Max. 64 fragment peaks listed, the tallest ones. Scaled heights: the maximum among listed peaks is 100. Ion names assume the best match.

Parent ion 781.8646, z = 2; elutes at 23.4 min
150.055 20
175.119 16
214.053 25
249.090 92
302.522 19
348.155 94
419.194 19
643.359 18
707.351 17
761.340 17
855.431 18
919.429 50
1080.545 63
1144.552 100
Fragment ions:
mz,ion
175.119,y1 +R
707.351,y7
919.429,y9 +PD
1144.552,y11 +PQ
249.090,b2 +TM(+15.99)
348.155,b3 +V
419.194,b4 +A
855.431,y9-CH4SO
1080.545,y11-CH4SO
Candidate: TM(+15.99)VAPQPDGLGM(+15.99)SAR (strong)
Formula: C63H107N19O23S2; Mass error: -5.3 ppm; Share of listed intensity explained: 83%; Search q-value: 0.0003; Measured neutral mass: 1561.715 Da

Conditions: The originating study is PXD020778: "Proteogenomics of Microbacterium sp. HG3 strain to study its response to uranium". This sample is of Microbacterium sp. origin. Conditions of this sample: strain: HG3. Peptides were produced with trypsin as the protease. The experiment used Q Exactive HF as its mass spectrometer.